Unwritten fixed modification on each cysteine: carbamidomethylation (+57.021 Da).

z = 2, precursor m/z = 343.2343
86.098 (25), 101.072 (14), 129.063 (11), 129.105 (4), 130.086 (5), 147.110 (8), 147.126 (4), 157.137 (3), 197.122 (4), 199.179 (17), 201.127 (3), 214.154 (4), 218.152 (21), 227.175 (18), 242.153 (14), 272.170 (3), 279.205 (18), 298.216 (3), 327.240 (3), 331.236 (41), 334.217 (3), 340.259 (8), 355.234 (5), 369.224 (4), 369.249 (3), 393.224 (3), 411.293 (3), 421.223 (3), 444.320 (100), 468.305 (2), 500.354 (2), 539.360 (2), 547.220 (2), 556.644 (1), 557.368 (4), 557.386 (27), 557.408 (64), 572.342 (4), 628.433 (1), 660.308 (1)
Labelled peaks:
147.110 → y1 +K
218.152 → y2 +A
331.236 → y3 +L
444.320 → y4 +I
557.408 → y5 +I
279.205 → y5^2+
628.433 → y6 +A
242.153 → b3 +GAI
355.234 → b4 +I
539.360 → b6 +LA
130.086 → y1-NH3
201.127 → y2-NH3
101.072 → a2
214.154 → a3
327.240 → a4
227.175 → int II
298.216 → int AII
340.259 → int IIL
86.098 → immonium L/I
Best hit: GAIILAK
How sure: 99%
Close rivals: n/a
Modified residues: none | Elemental formula: C32H60N8O8 | Calculated mass: 684.4534 Da | Mass error: +0.9 ppm | Cleavages seen: 6 of 6 | Source protein: Small ribosomal subunit protein uS5 (RPS2, P15880) | Location: 153-159 | Taxon: Homo sapiens | Precursor neutral mass: 684.454 Da

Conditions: Species of origin: Homo sapiens. Sample details: strain: induced pluripotent stem cell line 606A1, passage 46; material: cell lysate. Protein cleavage by trypsin. The instrument used was TripleTOF 5600.